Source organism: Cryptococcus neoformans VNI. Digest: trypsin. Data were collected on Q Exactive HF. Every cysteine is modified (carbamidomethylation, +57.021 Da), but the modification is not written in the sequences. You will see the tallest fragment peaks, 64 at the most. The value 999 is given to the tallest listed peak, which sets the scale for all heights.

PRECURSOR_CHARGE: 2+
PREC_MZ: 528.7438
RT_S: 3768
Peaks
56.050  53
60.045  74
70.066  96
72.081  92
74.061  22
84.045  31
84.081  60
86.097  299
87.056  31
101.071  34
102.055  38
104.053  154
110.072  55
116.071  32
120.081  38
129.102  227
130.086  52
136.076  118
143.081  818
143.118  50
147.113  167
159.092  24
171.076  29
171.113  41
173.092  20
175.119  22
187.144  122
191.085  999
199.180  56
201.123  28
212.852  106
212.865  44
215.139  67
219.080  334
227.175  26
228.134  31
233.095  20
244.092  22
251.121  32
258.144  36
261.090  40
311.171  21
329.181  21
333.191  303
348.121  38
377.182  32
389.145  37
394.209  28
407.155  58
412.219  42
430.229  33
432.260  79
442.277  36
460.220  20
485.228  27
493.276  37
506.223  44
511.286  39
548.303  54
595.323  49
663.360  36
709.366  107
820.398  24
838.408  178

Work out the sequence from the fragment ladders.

Precursor at m/z 528.7438 and 2+, hence neutral mass 1055.473 Da.

The y series is read from the C-terminus and starts from water plus a proton (19.018):
y1 147.113: +128.095 = K
y2 333.191: +186.078 = W
y3 432.260: +99.069 = V
y4 595.323: +163.063 = Y
y5 709.366: +114.043 = N
y6 838.408: +129.042 = E
From the last y ion to the intact peptide (MH+): 218.07 = possibly A + M(+15.99), or M + S

b-ion ladder, read starting at the N-terminus, from a single proton (1.007):
b2 219.080: +218.073 = possibly A + M(+15.99), or M + S
b3 348.121: +129.041 = E

That gives <gap 218.073>ENYVWK; these steps do not settle the rest.

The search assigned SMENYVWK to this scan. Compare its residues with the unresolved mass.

218.073 Da is SM, whose residues add up to 218.073.
Peptide mass: 1055.475 Da (calculated).

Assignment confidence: secure, 99%
Peak annotations:
mz,ion
147.113,y1
333.191,y2
432.260,y3
595.323,y4
709.366,y5
838.408,y6
485.228,y7^2+
219.080,b2
348.121,b3
129.102,y1-H2O
130.086,y1-NH3
820.398,y6-H2O
60.045,a1
191.085,a2
233.095,ME-CO internal
244.092,EN internal
261.090,ME internal
377.182,NYV internal
389.145,ENY-H2O internal
407.155,ENY internal
506.223,ENYV internal
72.081,imm(V)
84.045,imm(E-H2O)
84.081,imm(K-NH3)
87.056,imm(N)
102.055,imm(E)
104.053,imm(M)
136.076,imm(Y)
159.092,imm(W)